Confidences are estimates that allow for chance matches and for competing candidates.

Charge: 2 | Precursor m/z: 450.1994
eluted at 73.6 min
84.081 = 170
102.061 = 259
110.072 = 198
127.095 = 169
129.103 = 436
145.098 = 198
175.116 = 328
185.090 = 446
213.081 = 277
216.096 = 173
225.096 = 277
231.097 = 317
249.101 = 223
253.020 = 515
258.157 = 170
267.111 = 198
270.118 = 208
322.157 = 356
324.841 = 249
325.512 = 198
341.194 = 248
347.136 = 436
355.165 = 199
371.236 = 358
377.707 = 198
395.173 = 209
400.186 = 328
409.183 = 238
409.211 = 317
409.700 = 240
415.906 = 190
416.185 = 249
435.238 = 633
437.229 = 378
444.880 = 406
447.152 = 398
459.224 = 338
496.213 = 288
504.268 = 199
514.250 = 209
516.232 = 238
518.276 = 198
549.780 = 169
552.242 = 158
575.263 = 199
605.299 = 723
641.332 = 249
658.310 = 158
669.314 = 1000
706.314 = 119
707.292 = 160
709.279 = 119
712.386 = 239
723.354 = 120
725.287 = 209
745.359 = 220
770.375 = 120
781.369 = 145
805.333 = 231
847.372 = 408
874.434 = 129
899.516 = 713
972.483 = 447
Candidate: ETSM(ox)LM(ox)R
How sure: very likely, 95%
From protein: Cytotoxin associated protein A (cagA, Q14U67); Species: Helicobacter pylori; Measured neutral mass: 898.384 Da
Peak identities:
y1+ 175.116
y2+ 322.157
y3+ 435.238
y5+ 669.314
b2+ 231.097
b6+ 725.287
y2-CH4SO+ 258.157
y4-CH4SO+ 518.276
b4-H2O+ 447.152
b5-CH4SO+ 514.250

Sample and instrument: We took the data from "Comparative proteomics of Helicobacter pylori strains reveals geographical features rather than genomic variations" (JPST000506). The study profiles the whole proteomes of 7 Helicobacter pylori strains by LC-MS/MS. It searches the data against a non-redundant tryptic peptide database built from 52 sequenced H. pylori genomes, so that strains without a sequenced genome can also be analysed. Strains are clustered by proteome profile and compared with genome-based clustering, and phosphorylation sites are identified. Sample details: organism: Helicobacter pylori. Digestion enzyme: trypsin.